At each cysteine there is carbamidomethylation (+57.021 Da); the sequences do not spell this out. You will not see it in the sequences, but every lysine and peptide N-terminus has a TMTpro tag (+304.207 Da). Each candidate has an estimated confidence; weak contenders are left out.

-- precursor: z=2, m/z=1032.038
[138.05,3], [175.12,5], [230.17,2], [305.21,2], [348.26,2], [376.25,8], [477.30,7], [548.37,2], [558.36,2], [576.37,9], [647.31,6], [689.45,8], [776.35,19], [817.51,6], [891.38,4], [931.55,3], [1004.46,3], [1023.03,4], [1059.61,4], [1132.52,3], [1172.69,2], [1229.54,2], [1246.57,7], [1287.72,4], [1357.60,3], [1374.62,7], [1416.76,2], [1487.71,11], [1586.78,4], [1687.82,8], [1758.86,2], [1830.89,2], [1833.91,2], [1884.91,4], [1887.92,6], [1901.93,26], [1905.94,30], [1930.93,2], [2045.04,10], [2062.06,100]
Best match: ATVLQNQLDESQQER - near certain
Mods: only the fixed ones
Chemical formula: C79[13C]7H144N24[15N]2O32
Monoisotopic mass: 2062.0616 Da
Share of listed intensity explained: 44%
Bonds covered: 11 of 14
Protein match: Calcium-binding and coiled-coil domain-containing protein 1 (Calcoco1, Q66HR5)
Position in protein: 146-160
Organism: Rattus norvegicus
Order not shown by the fragments: S11-E14
Peak identities: y1 (175.12) | whole tag (305.21) | a1 (348.26) | b1 (376.25) | b2 (477.30) | a3 (548.37) | b3-H2O (558.36) | b3 (576.37) | y5 (647.31) | b4 (689.45) | y6 (776.35) | b5 (817.51) | y7 (891.38) | b6 (931.55) | y8 (1004.46) | p-H2O^2 (1023.03) | b7 (1059.61) | y9 (1132.52) | b8 (1172.69) | y10-NH3 (1229.54) | y10 (1246.57) | b9 (1287.72) | y11-NH3 (1357.60) | y11 (1374.62) | b10 (1416.76) | y12 (1487.71) | y13 (1586.78) | y14 (1687.82)

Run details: Sample organism: Rattus norvegicus. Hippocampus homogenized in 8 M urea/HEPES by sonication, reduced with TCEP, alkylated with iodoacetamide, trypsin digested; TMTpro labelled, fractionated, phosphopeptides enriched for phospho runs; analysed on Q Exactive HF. Sample details: material: hippocampus; time: aged (70 weeks old at start); tmt mix: ethanol gavage and water gavage rats; fraction: 17. Proteins were subjected to digestion with trypsin. MS used: Q Exactive HF.